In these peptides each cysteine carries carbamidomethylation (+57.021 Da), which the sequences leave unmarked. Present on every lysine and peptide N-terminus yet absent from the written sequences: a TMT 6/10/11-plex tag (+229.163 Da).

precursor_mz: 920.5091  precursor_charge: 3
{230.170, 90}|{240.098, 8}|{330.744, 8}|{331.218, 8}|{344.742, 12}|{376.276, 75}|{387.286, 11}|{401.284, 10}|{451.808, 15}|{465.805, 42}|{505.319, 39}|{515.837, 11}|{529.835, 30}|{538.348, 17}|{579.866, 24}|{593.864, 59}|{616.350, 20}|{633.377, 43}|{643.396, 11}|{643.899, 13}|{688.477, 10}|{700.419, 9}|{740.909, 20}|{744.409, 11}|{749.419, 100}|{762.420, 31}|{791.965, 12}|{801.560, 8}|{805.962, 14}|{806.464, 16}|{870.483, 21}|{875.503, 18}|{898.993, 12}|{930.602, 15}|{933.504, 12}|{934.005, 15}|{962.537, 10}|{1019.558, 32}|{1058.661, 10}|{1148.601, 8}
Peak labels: -
Candidate sequences: unknown
Neutral mass: 2758.505 Da

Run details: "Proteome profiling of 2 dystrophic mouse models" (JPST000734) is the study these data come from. The sample analysed here came from Mus musculus. The sample: strain: C57BL/6 background; material: tibialis anterior muscle; health: mixed: healthy and Duchenne muscular dystrophy models; multiplexed genotypes: wild type, mdx, mdx52 (3 mice each); fraction: IEF fraction 39. The enzyme used for digestion was trypsin. Fragmentation: HCD; instrument: Q Exactive.